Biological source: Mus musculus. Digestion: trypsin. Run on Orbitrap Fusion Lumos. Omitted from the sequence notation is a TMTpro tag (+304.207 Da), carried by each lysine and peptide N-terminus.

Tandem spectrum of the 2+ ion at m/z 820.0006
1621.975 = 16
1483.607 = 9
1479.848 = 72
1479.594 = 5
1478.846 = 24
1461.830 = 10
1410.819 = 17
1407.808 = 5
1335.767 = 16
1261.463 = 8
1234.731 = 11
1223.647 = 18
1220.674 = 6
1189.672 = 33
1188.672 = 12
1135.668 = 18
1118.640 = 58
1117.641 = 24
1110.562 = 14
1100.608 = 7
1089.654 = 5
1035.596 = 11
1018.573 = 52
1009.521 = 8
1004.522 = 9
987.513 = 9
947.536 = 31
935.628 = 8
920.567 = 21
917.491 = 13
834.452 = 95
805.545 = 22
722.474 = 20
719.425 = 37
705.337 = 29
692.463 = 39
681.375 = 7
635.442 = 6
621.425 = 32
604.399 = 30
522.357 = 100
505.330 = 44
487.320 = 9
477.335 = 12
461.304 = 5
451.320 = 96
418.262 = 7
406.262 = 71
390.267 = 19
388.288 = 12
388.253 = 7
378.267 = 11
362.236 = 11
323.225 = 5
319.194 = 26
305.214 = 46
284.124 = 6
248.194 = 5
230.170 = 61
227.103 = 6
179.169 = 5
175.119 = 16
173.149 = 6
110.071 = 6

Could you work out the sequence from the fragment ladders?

The precursor at m/z 820.0006, charge 2+, has a neutral mass of 1637.987 Da.

y ladder, read from the C-terminal end, beginning with water plus a proton (19.018):
y1 451.320: +432.302 = K(+304.21)
y2 522.357: +71.037 = A
y3 621.425: +99.068 = V
y4 692.463: +71.038 = A
y5 805.545: +113.082 = L/I
y6 920.567: +115.022 = D
y7 1035.596: +115.029 = D
Mass difference, last y ion to MH+: 603.40 = a gap (residues unknown)

b ions: N-terminus first, starting mass one proton (1.007):
b1 406.262: +405.255 = T with the terminal +304.21
b2 505.330: +99.068 = V
b3 604.399: +99.069 = V
b4 719.425: +115.026 = D
b5 834.452: +115.027 = D
b6 947.536: +113.084 = L/I
b7 1018.573: +71.037 = A
b8 1117.641: +99.068 = V
b9 1188.672: +71.031 = A
Beyond the last b ion, up to the whole peptide (MH+, less water): 432.31 = K(+304.21)

Matched to TVVDDIAVAK, 1637.985 Da calc. Caveat: nothing in these steps tells L from I.

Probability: 0.99
Ion assignments: y1 +K at 451.320, y2 +A at 522.357, y3 +V at 621.425, y4 +A at 692.463, y5 +I at 805.545, y6 +D at 920.567, y7 +D at 1035.596, b1 +T at 406.262, b2 +V at 505.330, b3 +V at 604.399, b4 +D at 719.425, b5 +D at 834.452, b6 +I at 947.536, b7 +A at 1018.573, b8 +V at 1117.641, b9 +A at 1188.672, b2-H2O at 487.320, a1 at 378.267, a2 at 477.335, a8 at 1089.654, whole tag at 305.214